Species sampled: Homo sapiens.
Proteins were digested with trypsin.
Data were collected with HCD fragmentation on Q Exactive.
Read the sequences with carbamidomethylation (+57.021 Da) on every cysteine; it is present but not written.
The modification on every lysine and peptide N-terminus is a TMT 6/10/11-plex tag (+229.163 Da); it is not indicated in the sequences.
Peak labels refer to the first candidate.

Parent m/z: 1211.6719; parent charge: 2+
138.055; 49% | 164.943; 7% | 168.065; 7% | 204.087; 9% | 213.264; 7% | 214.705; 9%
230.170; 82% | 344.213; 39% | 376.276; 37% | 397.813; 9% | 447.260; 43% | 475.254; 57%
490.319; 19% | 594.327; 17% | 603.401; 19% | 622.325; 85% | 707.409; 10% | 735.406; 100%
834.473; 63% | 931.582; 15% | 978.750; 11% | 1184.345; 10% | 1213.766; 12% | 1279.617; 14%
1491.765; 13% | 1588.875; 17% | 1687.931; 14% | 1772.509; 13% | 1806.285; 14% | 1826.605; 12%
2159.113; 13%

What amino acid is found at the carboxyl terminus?
Lysine (K)

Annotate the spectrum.
  376.276 y1
  490.319 y2
  603.401 y3
  931.582 y6
  1588.875 y13
  1687.931 y14
  344.213 b1
  475.254 b2
  622.325 b3
  735.406 b4
  834.473 b5
  1279.617 b10
  1491.765 b12
  447.260 a2
  594.327 a3
  707.409 a4
  230.170 whole tag

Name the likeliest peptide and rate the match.
NMFLVGEGDSVITQVLNK, probability 99%

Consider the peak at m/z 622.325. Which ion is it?
m/z 622.325 corresponds to b3, i.e. the first 3 residues (NMF), charge 1+.

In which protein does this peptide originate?
PC4 and SFRS1-interacting protein (PSIP1, O75475), residues 425 to 442.